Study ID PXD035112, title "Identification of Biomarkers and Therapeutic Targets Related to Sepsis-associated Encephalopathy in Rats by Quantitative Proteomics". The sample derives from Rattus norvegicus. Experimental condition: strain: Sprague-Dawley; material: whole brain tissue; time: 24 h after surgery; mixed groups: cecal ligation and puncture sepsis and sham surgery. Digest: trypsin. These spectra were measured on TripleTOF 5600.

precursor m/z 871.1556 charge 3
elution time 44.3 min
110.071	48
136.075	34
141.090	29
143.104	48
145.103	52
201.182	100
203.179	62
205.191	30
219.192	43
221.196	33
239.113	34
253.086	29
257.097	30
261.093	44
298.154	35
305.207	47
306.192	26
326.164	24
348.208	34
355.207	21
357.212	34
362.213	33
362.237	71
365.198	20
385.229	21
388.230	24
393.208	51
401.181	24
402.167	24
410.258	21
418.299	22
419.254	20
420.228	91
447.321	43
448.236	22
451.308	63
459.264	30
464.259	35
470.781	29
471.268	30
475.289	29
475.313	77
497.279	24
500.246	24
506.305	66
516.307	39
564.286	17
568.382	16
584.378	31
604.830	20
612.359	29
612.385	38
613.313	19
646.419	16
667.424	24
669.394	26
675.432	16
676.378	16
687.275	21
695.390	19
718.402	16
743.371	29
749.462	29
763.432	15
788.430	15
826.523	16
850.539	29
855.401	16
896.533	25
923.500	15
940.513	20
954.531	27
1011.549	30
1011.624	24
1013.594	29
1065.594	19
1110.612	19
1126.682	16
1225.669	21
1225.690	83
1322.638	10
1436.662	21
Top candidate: [iTRAQ8plex]-GLHTLNAVDMELYTGLQK[iTRAQ8plex] (99%)
Elemental formula: C102[13C]14H191N29[15N]2O34S
Calculated mass: 2610.4301 Da
Share of listed intensity explained: 27%
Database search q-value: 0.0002
Protein match: NT-3 growth factor receptor (Ntrk3, Q03351)
Protein positions: 90-107
Organism: Rattus norvegicus
Order not shown by the fragments: V8-D9, M10-E11, T14-K18
Identified fragments:
110.071  imm(H)
136.075  imm(Y)
348.208  b4-H2O²⁺
357.212  b4²⁺
362.237  b1
447.321  a2
470.781  b6²⁺
475.313  b2
506.305  b7²⁺
584.378  a3
604.830  b9-NH3²⁺
612.385  b3
675.432  y3-NH3
826.523  b5
850.539  y5
1013.594  y6
1126.682  y7
1225.690  b9